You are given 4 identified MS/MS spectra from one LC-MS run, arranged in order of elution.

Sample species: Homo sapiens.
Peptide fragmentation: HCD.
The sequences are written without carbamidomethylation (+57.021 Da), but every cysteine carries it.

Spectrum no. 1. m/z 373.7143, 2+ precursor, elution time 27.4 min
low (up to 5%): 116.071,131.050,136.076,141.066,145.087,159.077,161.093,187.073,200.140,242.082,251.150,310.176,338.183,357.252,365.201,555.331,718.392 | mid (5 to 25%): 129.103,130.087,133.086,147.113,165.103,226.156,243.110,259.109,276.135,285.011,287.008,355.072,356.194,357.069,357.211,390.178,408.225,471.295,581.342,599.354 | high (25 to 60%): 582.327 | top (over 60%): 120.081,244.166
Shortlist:
1. FQNIPK, probability 0.99
Calculated mass: 745.4123 Da; Error: +2.4 ppm; Bond coverage: 5 of 5
Interpreted peaks: Imm-F = 120.081, y1-H2O = 129.103, y1-NH3 = 130.087, y1 = 147.113, y2-H2O = 226.156, int(QN) = 243.110, y2 = 244.166, b2-NH3 = 259.109, b2 = 276.135, int(QNI) = 356.194, y3 = 357.252, prec-NH3²⁺ = 365.201, b3 = 390.178, y4 = 471.295, y5-NH3 = 582.327, y5 = 599.354

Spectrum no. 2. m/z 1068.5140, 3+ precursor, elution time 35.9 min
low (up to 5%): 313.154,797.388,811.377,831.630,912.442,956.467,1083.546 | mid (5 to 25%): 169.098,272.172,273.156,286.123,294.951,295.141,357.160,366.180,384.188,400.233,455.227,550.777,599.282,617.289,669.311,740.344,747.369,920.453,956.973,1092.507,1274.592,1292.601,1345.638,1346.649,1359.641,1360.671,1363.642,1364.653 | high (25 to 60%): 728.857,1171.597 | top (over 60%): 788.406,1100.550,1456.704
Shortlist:
1. TAQTSQPTNYTVAPASQPGMAPSQPGAYQPR at M+1, probability 0.90
Calculated mass: 3201.5149 Da; Bond coverage: 11 of 30; From protein: Protein TFG (TFG, Q92734); Organism: Homo sapiens
Interpreted peaks: int(AP) = 169.098, y2 = 272.172, a3 = 273.156, int(PGM) = 286.123, int(SQP-H2O) = 295.141, int(SQP) = 313.154, int(PGMA) = 357.160, b4-H2O = 384.188, y3 = 400.233, y10²⁺ = 550.777, b6-H2O = 599.282, b6 = 617.289, y14²⁺ = 728.857, y7 = 788.406, b8-H2O = 797.388, y18²⁺ = 920.453, b10 = 1092.507, y10 = 1100.550, y11 = 1171.597, b12-H2O = 1274.592, b12 = 1292.601, b13-H2O = 1345.638, b13-NH3 = 1346.649, y13 = 1359.641, b13 = 1363.642, b13+i = 1364.653, y14 = 1456.704

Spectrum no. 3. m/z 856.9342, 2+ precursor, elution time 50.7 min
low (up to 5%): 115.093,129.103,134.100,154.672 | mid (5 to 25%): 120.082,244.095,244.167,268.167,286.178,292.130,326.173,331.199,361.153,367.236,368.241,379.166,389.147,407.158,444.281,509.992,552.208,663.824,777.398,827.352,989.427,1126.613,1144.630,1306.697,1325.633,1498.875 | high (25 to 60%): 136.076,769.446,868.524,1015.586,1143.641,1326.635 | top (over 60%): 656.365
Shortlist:
1. EGGYYQFVIPDLSPK, probability 0.99
Calculated mass: 1711.8457 Da; Error: +4.7 ppm; Bond coverage: 10 of 14; From protein: Beta-tectorin (TECTB, Q96PL2); Organism: Homo sapiens
Interpreted peaks: Imm-F = 120.082, y1-H2O = 129.103, Imm-Y = 136.076, b3 = 244.095, y2 = 244.167, int(YQ) = 292.130, int(IPD) = 326.173, y3 = 331.199, a4 = 379.166, b4-H2O = 389.147, b4 = 407.158, y4 = 444.281, b5-H2O = 552.208, y6 = 656.365, y7 = 769.446, y8 = 868.524, y9 = 1015.586, y10-NH3 = 1126.613, y10 = 1143.641, y11 = 1306.697

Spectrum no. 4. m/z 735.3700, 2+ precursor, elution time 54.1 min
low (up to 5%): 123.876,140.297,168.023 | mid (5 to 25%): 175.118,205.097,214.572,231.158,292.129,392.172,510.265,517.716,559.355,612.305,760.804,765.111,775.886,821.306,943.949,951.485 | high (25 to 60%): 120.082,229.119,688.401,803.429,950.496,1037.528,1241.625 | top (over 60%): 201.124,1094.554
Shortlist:
1. N(+0.98)IFGSFDESLLAR, probability 0.99
Calculated mass: 1468.7198 Da; Error: +3.8 ppm; Bond coverage: 8 of 12; From protein: POU domain, class 4, transcription factor 3 (POU4F3, Q15319); Organism: Homo sapiens
Interpreted peaks: Imm-F = 120.082, y1 = 175.118, a2 = 201.124, int(FG) = 205.097, b2 = 229.119, int(FGS) = 292.129, y9-H2O²⁺ = 510.265, y5 = 559.355, y11-H2O²⁺ = 612.305, y6 = 688.401, y7 = 803.429, y8 = 950.496, y9 = 1037.528, y10 = 1094.554, y11 = 1241.625